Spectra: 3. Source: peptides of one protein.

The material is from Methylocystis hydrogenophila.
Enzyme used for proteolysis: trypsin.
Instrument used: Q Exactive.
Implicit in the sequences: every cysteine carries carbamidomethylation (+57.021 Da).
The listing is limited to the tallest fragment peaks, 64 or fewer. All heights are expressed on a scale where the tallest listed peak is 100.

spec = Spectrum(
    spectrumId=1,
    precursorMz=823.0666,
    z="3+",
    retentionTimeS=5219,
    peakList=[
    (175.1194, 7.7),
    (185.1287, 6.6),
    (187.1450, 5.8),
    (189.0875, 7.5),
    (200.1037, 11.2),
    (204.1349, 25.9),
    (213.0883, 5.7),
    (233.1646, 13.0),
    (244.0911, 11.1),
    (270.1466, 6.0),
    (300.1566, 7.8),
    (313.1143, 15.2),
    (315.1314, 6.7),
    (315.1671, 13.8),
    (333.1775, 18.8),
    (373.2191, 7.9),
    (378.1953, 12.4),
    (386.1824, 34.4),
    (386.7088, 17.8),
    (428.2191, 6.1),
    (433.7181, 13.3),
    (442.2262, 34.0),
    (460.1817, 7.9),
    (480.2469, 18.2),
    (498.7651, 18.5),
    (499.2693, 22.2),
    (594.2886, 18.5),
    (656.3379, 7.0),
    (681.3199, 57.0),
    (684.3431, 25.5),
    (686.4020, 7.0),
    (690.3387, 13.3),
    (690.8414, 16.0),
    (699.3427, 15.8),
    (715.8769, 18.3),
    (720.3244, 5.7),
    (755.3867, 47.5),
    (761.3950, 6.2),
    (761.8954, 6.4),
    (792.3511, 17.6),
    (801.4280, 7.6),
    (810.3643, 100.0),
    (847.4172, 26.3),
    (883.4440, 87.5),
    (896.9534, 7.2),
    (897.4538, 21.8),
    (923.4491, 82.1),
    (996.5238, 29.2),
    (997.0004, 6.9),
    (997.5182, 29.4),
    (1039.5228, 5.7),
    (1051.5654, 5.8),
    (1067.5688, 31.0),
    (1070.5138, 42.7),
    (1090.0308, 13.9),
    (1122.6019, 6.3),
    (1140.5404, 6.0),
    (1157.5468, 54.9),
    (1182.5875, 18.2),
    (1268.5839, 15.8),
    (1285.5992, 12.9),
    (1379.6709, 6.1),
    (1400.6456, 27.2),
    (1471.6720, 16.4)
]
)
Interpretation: TFHIGGAAQLADQSFIESNFEGK - 0.99
Ion assignments:
185.1287 LA internal
200.1037 AQ internal
204.1349 y2
244.0911 DQ internal
300.1566 LAD internal
315.1314 ADQ internal
315.1671 y3-H2O
333.1775 y3
378.1953 b8²⁺
386.1824 b3
433.7181 b9-NH3²⁺
442.2262 b9²⁺
480.2469 y4
498.7651 b10²⁺
499.2693 b4
594.2886 y5
681.3199 y6
684.3431 b7
690.3387 b14-H2O²⁺
690.8414 b14-NH3²⁺
699.3427 b14²⁺
755.3867 b8
792.3511 y7-H2O
810.3643 y7
883.4440 b9
923.4491 y8
996.5238 b10
997.5182 b10 M+1
1067.5688 b11
1070.5138 y9
1157.5468 y10
1182.5875 b12
1268.5839 y11-NH3
1285.5992 y11
1379.6709 b14-H2O
1400.6456 y12
1471.6720 y13

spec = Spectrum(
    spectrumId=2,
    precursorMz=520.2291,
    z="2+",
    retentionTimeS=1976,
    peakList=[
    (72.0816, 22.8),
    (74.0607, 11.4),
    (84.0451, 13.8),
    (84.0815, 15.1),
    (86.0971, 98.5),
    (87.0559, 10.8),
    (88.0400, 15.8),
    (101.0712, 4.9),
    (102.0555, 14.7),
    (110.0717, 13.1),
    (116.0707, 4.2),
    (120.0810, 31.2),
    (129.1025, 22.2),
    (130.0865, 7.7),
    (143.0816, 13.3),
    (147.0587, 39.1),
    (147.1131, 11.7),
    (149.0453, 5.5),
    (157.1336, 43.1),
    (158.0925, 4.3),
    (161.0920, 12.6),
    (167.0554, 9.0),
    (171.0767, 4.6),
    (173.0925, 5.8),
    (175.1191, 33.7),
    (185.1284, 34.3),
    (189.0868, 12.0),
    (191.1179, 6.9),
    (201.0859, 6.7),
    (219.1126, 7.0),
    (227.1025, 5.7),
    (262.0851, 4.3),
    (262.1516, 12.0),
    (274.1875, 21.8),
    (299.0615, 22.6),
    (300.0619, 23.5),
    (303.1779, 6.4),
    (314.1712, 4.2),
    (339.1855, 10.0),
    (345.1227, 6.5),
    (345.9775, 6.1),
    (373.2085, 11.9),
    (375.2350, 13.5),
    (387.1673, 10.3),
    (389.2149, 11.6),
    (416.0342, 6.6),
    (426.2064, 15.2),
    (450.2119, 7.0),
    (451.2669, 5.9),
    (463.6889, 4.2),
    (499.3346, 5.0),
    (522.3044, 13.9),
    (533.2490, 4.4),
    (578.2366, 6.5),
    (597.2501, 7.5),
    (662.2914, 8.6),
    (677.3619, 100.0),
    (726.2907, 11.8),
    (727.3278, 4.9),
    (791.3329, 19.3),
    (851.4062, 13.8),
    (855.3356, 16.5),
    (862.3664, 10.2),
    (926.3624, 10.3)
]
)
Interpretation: LAEEM[Oxidation]M[Oxidation]QR - 0.99
Ion assignments:
84.0451 E-H2O immonium
86.0971 L/I immonium
101.0712 Q immonium
102.0555 E immonium
157.1336 a2
158.0925 y1-NH3
175.1191 y1
185.1284 b2
303.1779 y2
314.1712 b3
450.2119 y3
463.6889 y7²⁺
533.2490 y4-CH4SO
597.2501 y4
662.2914 y5-CH4SO
726.2907 y5
791.3329 y6-CH4SO
855.3356 y6
862.3664 y7-CH4SO
926.3624 y7

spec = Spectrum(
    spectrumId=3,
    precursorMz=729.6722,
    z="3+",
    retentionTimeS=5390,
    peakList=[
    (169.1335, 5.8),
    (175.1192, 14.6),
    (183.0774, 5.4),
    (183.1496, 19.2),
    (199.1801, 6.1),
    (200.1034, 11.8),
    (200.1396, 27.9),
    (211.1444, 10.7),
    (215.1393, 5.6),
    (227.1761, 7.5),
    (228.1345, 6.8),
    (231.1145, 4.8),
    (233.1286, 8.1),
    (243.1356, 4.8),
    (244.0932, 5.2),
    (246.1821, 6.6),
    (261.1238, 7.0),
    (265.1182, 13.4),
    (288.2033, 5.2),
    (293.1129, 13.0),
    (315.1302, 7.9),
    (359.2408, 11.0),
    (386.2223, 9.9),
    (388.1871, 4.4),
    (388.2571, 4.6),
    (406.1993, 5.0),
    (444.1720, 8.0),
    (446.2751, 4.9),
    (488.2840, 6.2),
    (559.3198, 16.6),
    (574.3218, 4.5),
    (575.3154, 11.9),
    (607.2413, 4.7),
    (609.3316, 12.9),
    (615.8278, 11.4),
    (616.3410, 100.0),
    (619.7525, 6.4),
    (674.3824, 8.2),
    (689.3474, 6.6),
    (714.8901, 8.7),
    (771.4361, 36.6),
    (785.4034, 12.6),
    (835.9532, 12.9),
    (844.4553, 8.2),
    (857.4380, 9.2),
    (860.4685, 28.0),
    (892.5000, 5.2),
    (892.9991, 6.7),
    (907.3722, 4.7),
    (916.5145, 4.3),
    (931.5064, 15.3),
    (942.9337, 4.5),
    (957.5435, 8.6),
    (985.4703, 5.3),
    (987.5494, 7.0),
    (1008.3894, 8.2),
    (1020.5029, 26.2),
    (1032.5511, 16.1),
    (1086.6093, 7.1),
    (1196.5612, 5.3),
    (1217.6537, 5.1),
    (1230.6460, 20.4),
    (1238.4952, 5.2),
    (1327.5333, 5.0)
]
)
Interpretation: AQDEYGQDTFTAMIGAEAIR - 0.99
Ion assignments:
175.1192 y1
183.0774 b2-NH3
200.1034 b2
288.2033 y2
315.1302 b3
359.2408 y3
444.1720 b4
488.2840 y4
559.3198 y5
607.2413 b5
616.3410 y6
689.3474 y13-H2O²⁺
860.4685 y8
931.5064 y9
1008.3894 b9
1032.5511 y10
1238.4952 b11-H2O
1327.5333 b12

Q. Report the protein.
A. DNA-directed RNA polymerase subunit beta' (rpoC, A0A3G8M113, Methylocystis rosea).

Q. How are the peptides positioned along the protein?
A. AQDEYGQDTFTAMIGAEAIR (170-189), LAEEMMQR (694-701), TFHIGGAAQLADQSFIESNFEGK (931-953).

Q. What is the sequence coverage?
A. 51 of the 1393 residues, or 4%.